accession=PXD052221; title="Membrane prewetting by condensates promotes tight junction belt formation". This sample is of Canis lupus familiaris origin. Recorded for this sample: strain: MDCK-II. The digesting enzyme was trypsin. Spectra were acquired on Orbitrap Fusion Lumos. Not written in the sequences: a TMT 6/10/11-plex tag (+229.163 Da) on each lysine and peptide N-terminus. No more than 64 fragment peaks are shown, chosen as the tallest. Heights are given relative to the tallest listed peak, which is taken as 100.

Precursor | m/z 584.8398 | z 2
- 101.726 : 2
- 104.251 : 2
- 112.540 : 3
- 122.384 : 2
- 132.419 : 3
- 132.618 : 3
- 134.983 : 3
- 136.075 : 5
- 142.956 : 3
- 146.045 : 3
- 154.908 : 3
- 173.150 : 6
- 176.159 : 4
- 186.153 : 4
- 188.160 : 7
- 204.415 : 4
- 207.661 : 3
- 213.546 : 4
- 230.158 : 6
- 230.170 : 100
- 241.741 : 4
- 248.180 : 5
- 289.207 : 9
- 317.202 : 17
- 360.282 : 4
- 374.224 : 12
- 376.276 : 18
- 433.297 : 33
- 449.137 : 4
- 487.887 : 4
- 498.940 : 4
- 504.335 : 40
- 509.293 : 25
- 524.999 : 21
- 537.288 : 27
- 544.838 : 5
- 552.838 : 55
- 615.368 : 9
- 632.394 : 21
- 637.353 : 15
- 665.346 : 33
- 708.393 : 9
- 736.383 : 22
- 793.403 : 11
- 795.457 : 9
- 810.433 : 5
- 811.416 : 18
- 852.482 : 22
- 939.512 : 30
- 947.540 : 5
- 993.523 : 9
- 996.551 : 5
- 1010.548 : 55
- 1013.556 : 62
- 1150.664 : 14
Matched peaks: 376.276 = y1+ | 433.297 = y2+ | 504.335 = y3+ | 632.394 = y4+ | 795.457 = y5+ | 852.482 = y6+ | 317.202 = b1+ | 374.224 = b2+ | 537.288 = b3+ | 665.346 = b4+ | 736.383 = b5+ | 793.403 = b6+ | 615.368 = y4-NH3+ | 289.207 = a1+ | 509.293 = a3+ | 637.353 = a4+ | 708.393 = a5+ | 136.075 = imm. Y | 230.170 = whole tag
Best hit: SGYQAGK - secure, 99%
PTMs: only the fixed ones
Backbone bonds with an ion: 6 of 6
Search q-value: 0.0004
Observed mass: 1167.665 Da